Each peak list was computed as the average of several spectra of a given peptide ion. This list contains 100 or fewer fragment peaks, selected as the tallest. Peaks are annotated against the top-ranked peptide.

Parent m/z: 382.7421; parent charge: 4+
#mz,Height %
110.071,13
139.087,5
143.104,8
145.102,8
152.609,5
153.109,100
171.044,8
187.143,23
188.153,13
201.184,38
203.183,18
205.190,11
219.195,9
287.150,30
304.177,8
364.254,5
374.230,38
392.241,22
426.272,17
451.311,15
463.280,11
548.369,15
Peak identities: y1 +K[iTRAQ8plex] = 451.311 | y2 +P = 548.369 | y4 2+ +FR = 426.272 | b1 +[iTRAQ8plex]-S = 392.241 | b2 +A = 463.280 | a1 = 364.254
Sequence: [iTRAQ8plex]-SATLFRPK[iTRAQ8plex]
Match probability: 99%
Next best: n/a
Bond coverage: 5 of 7; Source protein: Serine hydroxymethyltransferase 1, mitochondrial (SHM1, Q9SZJ5); Residues: 218-225; Order taken from the database: T3-L4, F5-R6

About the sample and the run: Biological source: Arabidopsis thaliana. Fragmentation method: HCD.